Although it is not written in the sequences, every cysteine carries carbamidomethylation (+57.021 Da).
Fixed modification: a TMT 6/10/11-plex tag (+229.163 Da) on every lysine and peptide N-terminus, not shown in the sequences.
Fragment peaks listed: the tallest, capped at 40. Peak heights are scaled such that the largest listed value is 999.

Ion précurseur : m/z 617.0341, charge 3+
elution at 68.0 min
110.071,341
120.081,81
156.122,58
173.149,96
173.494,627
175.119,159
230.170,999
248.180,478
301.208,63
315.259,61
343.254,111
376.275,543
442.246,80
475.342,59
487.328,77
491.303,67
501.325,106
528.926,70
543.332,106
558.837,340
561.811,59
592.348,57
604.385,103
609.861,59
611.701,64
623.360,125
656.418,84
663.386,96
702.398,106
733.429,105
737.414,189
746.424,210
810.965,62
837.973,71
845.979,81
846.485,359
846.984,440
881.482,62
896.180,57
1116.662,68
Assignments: 376.275 -> y1 +K, 491.303 -> y2 +D, 604.385 -> y3 +L, 733.429 -> y4 +E, 343.254 -> b1 +L, 501.325 -> b5²⁺, 1116.662 -> b6 +D, 558.837 -> b6²⁺, 623.360 -> b7²⁺ +E, 737.414 -> b9²⁺ +LD, 315.259 -> a1, 230.170 -> intact tag
Candidate peptides: {"LKATEDELDK": "confident, 99%"}
Elemental formula: C73[13C]12H144N15[15N]3O26
Intensity explained: 40%
Backbone bonds with an ion: 6 of 9
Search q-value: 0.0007
Order not shown by the fragments: K2-E5
Likely co-fragmented peptide: VVDLM(ox)VHM(ox)ASKE, 3+, precursor 617.00. Ions: 543.332 -> b3, 592.348 -> y3, 656.418 -> b4, 663.386 -> y4

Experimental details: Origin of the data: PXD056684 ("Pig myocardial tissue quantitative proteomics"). The biological material was derived from Sus scrofa domesticus. Sample conditions: strain: Large White; material: myocardial tissue. The sample was digested using trypsin. Which instrument and fragmentation? Orbitrap Fusion and HCD.